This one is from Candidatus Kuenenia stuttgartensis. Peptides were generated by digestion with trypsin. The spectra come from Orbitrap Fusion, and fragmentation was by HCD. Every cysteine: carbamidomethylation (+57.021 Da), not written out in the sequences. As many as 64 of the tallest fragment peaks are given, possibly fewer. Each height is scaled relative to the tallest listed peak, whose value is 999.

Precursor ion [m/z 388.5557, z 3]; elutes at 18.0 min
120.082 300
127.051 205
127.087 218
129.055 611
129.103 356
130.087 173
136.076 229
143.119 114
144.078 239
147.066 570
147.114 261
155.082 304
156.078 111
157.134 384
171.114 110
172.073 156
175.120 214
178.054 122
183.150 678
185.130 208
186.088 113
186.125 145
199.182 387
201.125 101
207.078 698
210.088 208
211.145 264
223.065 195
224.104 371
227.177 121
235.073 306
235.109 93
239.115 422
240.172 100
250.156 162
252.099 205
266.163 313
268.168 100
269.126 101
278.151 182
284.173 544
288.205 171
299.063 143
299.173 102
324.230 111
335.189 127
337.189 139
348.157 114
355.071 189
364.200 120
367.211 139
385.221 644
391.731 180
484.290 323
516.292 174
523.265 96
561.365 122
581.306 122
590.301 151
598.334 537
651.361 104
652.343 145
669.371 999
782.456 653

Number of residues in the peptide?
11 residues long.

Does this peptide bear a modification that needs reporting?
None.

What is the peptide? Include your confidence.
- NGPILANVTHK 0.99

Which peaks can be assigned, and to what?
129.103 is y1-H2O | 130.087 is y1-NH3 | 144.078 is a2 | 147.114 is y1 | 172.073 is b2 | 252.099 is b3-NH3 | 266.163 is y2-H2O | 268.168 is int GPI | 269.126 is b3 | 284.173 is y2 | 299.173 is int LAN | 324.230 is int PIL | 335.189 is y6^2 | 364.200 is b4-H2O | 367.211 is y3-H2O | 385.221 is y3 | 391.731 is y7^2 | 484.290 is y4 | 581.306 is y5-NH3 | 598.334 is y5 | 651.361 is y6-H2O | 652.343 is y6-NH3 | 669.371 is y6 | 782.456 is y7